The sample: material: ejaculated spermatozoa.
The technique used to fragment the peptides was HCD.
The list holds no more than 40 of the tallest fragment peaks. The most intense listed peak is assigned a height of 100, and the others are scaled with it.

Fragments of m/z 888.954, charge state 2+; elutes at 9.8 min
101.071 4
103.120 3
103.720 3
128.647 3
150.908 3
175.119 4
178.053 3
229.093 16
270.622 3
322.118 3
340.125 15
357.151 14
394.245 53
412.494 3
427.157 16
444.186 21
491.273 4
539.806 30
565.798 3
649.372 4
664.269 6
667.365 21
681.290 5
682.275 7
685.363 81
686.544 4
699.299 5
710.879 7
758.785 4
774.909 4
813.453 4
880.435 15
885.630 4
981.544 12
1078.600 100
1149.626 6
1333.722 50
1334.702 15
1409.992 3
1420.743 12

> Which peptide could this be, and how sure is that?
NNQSPSAPPAKPPSTQR
Probability: 99%

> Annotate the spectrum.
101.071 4 immonium Q
103.120 3 unassigned
103.720 3 unassigned
128.647 3 unassigned
150.908 3 unassigned
175.119 4 y1
178.053 3 unassigned
229.093 16 b2
270.622 3 unassigned
322.118 3 unassigned
340.125 15 b3-NH3
357.151 14 b3
394.245 53 internal PPAK
412.494 3 unassigned
427.157 16 b4-NH3
444.186 21 b4
491.273 4 y9^2
539.806 30 y10^2
565.798 3 unassigned
649.372 4 unassigned
664.269 6 unassigned
667.365 21 y13^2
681.290 5 b7-H2O
682.275 7 b7-NH3
685.363 81 y6
686.544 4 unassigned
699.299 5 b7
710.879 7 y14^2
758.785 4 unassigned
774.909 4 y15^2
813.453 4 y7
880.435 15 precursor-NH3^2
885.630 4 unassigned
981.544 12 y9
1078.600 100 y10
1149.626 6 y11
1333.722 50 y13
1334.702 15 unassigned
1409.992 3 unassigned
1420.743 12 y14

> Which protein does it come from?
A-kinase anchor protein 4 (AKAP4, Q5JQC9), residues 187 to 203.

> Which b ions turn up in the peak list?
b2, b3, b4 and b7.

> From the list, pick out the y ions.
y1, y6, y7, y9, y10, y11, y13, y14 and y15.

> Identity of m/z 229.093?
The peak at m/z 229.093 comes from b2, that is, the first 2 residues (NN), charge 1+.